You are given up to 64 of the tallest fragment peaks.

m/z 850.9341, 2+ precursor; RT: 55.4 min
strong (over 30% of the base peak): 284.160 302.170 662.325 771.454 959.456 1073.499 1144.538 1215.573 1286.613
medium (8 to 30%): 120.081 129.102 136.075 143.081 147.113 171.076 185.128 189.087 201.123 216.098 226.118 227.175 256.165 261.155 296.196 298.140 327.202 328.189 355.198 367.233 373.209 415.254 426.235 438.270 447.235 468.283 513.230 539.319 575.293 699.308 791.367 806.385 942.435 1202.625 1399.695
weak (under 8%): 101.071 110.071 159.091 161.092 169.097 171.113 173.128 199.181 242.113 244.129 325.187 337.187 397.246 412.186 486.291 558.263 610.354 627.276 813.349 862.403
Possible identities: {"TSILAAANPAESQWNK": "99%"}
Elemental formula: C74H117N21O25
Share of listed intensity explained: 78%
Bonds covered: 14 of 15
Protein's organism: Drosophila melanogaster
Precursor neutral mass: 1699.854 Da
Peak labels:
ion	m/z
y8	959.456
b3-H2O	284.160
b3	302.170
y5	662.325
y11	1215.573
y9	1073.499
y10	1144.538
y12	1286.613
b2	189.087
y3	447.235
y1-H2O	129.102
y2	261.155
PAE internal	298.140
y6	791.367
LA internal	185.128
PAESQ internal	513.230
b5-H2O	468.283
b4	415.254
b6-H2O	539.319
LAA internal	256.165
y8-NH3	942.435
y1	147.113
SI internal	201.123
IL internal	227.175
y4	575.293
b2-H2O	171.076
LAAA internal	327.202
PAESQW internal	699.308
SQ internal	216.098
y13	1399.695
AA internal	143.081
SI-CO internal	173.128
imm W	159.091
y7	862.403
a2	161.092
imm Q	101.071
y2-NH3	244.129
PA internal	169.097
IL-CO internal	199.181
b4-H2O	397.246
b5	486.291
b7-H2O	610.354
y4-NH3	558.263

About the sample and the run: Biological source: Drosophila melanogaster. The digest was prepared with trypsin. Acquisition: HCD on Q Exactive.